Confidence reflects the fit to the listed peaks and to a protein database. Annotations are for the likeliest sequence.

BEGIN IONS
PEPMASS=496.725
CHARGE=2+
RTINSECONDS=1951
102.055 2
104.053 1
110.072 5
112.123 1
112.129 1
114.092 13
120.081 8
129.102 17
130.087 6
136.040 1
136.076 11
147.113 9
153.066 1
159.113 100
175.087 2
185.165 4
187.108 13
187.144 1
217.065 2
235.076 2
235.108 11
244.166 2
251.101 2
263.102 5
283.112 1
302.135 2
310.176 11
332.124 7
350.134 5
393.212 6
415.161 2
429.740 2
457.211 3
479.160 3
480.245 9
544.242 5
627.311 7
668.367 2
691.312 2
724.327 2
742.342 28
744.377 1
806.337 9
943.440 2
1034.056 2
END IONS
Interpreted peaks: 147.11 y(1) | 310.18 y(2) | 457.21 y(3) | 544.24 y(4) | 691.31 y(5) | 806.34 y(6) | 187.11 b(2) | 302.14 b(3) | 129.10 y(1)-18 | 130.09 y(1)-17 | 393.21 y(3)-64 | 480.25 y(4)-64 | 627.31 y(5)-64 | 742.34 y(6)-64 | 159.11 a(2) | 217.07 int SM(ox)-18 | 235.08 int SM(ox) | 235.11 int FS | 263.10 int DF | 332.12 int DFS-18 | 350.13 int DFS | 104.05 M immonium | 120.08 F immonium | 136.08 Y immonium
ID: SVDFSM(ox)YK
Assignment confidence: 99%
Modifications: oxidation on M6; Molecular formula: C44H65N9O15S; Cleavages seen: 6 of 7; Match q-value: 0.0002; Protein match: Lipoprotein (TPE_2796, S6A2D3); Residues whose order the peaks leave open: S1-V2

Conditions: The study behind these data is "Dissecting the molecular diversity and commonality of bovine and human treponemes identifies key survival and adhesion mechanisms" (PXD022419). Recorded for this sample: organism: Treponema pedis; material: cell pellet. Peptides were generated by digestion with trypsin. Instrument used: Q Exactive.